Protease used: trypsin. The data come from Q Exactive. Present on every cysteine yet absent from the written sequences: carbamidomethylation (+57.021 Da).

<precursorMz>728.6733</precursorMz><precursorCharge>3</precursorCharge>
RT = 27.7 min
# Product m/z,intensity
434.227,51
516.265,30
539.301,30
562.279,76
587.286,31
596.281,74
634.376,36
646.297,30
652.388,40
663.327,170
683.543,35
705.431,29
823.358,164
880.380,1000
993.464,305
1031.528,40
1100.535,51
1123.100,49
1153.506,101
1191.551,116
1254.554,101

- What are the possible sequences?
  SHSVKIYDTCIGCTQCVR
Posterior probability: 99%
Not ruled out: none found

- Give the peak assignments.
  * 434.227 = y3
* 516.265 = b9 2+
* 539.301 = b5
* 562.279 = y4
* 596.281 = b10 2+
* 634.376 = b6-H2O
* 646.297 = y5-NH3
* 652.388 = b6
* 663.327 = y5
* 823.358 = y6
* 880.380 = y7
* 993.464 = y8
* 1031.528 = b9
* 1153.506 = y9
* 1191.551 = b10
* 1254.554 = y10

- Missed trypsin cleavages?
  Yes, 1; the enzyme did not cut after K5.

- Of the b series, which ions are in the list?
  b5, b6, b9 and b10.

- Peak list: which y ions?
  y3, y4, y5, y6, y7, y8, y9 and y10.